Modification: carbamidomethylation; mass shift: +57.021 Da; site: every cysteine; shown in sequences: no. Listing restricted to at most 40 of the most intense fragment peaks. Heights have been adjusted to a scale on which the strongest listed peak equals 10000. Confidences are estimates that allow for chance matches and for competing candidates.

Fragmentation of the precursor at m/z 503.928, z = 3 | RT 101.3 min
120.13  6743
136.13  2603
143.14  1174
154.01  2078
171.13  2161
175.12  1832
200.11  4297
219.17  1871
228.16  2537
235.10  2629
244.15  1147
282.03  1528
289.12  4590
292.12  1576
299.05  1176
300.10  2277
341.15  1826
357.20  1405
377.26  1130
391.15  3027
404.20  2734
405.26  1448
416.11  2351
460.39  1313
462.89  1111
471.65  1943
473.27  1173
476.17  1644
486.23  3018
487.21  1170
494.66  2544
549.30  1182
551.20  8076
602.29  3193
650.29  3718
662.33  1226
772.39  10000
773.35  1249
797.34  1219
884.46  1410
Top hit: NLIGEVSFVFDNR (confident)
PTMs: none
Formula: C68H104N18O21
Theoretical neutral mass: 1508.7623 Da
Intensity explained: 44%
Cleavages seen: 9 of 12
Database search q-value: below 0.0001
Protein: Uncharacterized protein (SPN3US_0031, G5DEC4)
Location: 388-400
Residues the ladder does not order: N1-L2, G4-V6
Annotated peaks:
imm(F) 120.13
y1+ 175.12
a2+ 200.11
b2+ 228.16
y2+ 289.12
b3+ 341.15
b7++ 357.20
y3+ 404.20
y4+ 551.20
b11-H2O++ 602.29
y5+ 650.29
y6+ 797.34
y7+ 884.46

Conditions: Species of origin: Salmonella phage SPN3US. Experimental condition: material: cells; medium: M9CA medium with glucose. Protease used: trypsin. Measurements were performed with Orbitrap Fusion Lumos as the instrument. Expect fragment mass errors of up to 0.5 m/z.